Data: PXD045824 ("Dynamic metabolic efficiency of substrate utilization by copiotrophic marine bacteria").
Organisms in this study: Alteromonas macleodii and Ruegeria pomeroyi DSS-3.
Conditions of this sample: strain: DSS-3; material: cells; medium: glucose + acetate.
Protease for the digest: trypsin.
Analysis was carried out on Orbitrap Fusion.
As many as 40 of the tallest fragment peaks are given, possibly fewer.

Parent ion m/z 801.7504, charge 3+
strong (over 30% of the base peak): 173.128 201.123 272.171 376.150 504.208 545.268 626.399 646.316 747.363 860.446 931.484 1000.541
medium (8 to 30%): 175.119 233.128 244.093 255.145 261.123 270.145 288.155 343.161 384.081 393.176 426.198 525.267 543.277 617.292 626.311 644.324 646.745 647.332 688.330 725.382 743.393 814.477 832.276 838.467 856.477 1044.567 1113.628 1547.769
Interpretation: TVSLGGEVIPYDQLALTTGSEPR (99%)
Modified residues: none
Theoretical neutral mass: 2402.2329 Da
Error: -1.5 ppm
Cleavages seen: 13 of 22
Species: Ruegeria pomeroyi
Measured neutral mass: 2402.229 Da
Fragment assignments:
* 175.119 = y1
* 272.171 = y2
* 545.268 = y5
* 646.316 = y6
* 747.363 = y7
* 860.446 = y8
* 931.484 = y9
* 1044.567 = y10
* 1547.769 = y14
* 201.123 = b2
* 288.155 = b3
* 644.324 = b7
* 743.393 = b8
* 856.477 = b9
* 255.145 = y2-NH3
* 270.145 = b3-H2O
* 626.311 = b7-H2O
* 725.382 = b8-H2O
* 838.467 = b9-H2O
* 173.128 = a2
* 233.128 = int(PY-CO)
* 244.093 = int(DQ)
* 261.123 = int(PY)
* 343.161 = int(GGEV)
* 376.150 = int(PYD)
* 504.208 = int(PYDQ)
* 617.292 = int(PYDQL)
* 688.330 = int(PYDQLA)